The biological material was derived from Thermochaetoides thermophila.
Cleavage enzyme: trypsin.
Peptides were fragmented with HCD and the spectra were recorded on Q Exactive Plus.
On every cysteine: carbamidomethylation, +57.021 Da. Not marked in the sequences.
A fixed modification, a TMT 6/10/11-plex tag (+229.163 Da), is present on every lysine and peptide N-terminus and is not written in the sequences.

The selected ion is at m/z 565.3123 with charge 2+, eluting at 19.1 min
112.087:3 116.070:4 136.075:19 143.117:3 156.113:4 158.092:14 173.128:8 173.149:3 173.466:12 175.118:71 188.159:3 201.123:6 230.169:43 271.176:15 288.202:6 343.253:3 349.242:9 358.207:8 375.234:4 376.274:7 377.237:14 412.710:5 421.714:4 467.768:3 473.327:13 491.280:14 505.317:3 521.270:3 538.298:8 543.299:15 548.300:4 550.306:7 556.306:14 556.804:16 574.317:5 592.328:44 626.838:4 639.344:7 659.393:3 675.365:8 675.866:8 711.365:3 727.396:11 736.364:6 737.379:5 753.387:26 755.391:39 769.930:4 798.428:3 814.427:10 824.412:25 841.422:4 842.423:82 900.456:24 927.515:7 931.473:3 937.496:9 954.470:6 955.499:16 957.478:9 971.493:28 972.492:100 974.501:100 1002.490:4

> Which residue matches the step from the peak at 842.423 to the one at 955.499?
The peaks are 113.076 apart, matching leucine or isoleucine (L/I) with residue mass 113.084.

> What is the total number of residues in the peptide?
It contains 7 residues.

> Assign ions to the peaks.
{"175.118": "y_1 +R", "288.202": "y_2 +I", "375.234": "y_3 +S", "538.298": "y_4 +Y", "639.344": "y_5 +T", "753.387": "y_6 +N", "377.237": "b_1 +F", "491.280": "b_2 +N", "592.328": "b_3 +T", "755.391": "b_4 +Y", "842.423": "b_5 +S", "955.499": "b_6 +I", "158.092": "y_1-17", "271.176": "y_2-17", "358.207": "y_3-17", "521.270": "y_4-17", "736.364": "y_6-17", "574.317": "b_3-18", "737.379": "b_4-18", "824.412": "b_5-18", "937.496": "b_6-18", "349.242": "a_1", "727.396": "a_4", "814.427": "a_5", "927.515": "a_6", "556.306": "precursor-18^2", "556.804": "precursor-17^2", "173.128": "internal SI-28", "201.123": "internal SI", "112.087": "immonium R-17", "136.075": "immonium Y", "230.169": "intact tag"}

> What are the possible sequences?
FNTYSIR (prob. 99%)

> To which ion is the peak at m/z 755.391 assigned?
The annotation at m/z 755.391 is b_4, which stands for the first 4 residues (FNTY), charge 1+.

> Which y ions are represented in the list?
y1, y2, y3, y4, y5 and y6.